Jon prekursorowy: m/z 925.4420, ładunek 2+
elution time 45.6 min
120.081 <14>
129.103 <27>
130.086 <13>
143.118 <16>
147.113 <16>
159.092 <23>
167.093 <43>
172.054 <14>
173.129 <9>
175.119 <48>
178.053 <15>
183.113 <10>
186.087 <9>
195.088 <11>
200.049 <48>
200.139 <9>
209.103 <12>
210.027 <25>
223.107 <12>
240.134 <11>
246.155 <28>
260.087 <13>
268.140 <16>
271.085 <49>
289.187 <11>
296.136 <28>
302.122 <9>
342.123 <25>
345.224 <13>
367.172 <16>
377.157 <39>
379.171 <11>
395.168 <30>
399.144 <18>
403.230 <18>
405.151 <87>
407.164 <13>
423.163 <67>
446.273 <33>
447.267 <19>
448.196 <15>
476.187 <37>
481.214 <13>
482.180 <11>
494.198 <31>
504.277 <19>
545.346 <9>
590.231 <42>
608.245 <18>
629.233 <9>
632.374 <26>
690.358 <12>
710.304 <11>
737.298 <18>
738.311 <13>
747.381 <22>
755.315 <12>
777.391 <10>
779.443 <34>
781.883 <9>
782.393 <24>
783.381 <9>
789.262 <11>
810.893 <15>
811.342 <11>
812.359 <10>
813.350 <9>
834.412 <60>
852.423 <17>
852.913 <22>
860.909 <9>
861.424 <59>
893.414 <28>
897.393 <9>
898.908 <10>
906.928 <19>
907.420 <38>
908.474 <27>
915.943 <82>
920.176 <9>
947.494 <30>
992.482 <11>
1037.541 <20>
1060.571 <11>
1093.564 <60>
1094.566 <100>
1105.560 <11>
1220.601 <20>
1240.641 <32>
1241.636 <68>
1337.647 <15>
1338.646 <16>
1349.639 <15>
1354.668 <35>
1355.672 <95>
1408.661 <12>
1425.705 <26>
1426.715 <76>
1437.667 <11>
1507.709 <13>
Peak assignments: 175.119 [y1 +R], 246.155 [y2 +A], 345.224 [y3 +V], 446.273 [y4 +T], 545.346 [y5 +V], 632.374 [y6 +S], 779.443 [y7 +F], 908.474 [y8 +E], 1093.564 [y10 +GQ], 1240.641 [y11 +F], 1355.672 [y12 +N[Deamidated]], 1426.715 [y13 +A], 782.393 [y14^2 +H], 810.893 [y15^2 +G], 861.424 [y16^2 +T], 1337.647 [y12-18], 1338.646 [y12-17], 1408.661 [y13-18], 852.423 [y16-18^2], 852.913 [y16-17^2], 407.164 [b4-17], 296.136 [int. TGH], 367.172 [int. TGHA], 120.081 [immonium F]
Best hit: QTGHAN[Deamidated]FGQEFSVTVAR, favoured; else QTGHANFGQ[Deamidated]EFSVTVAR, outside chance
The fragments leave the site open.

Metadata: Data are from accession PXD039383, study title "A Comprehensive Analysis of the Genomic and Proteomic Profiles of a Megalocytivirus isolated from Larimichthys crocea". Derived from Megalocytivirus sp. Experimental condition: strain: FD201807; material: purified virions; genome: OQ475017. Proteolysis was carried out with trypsin. Tandem mass spectra were obtained on Q Exactive HF by means of HCD fragmentation.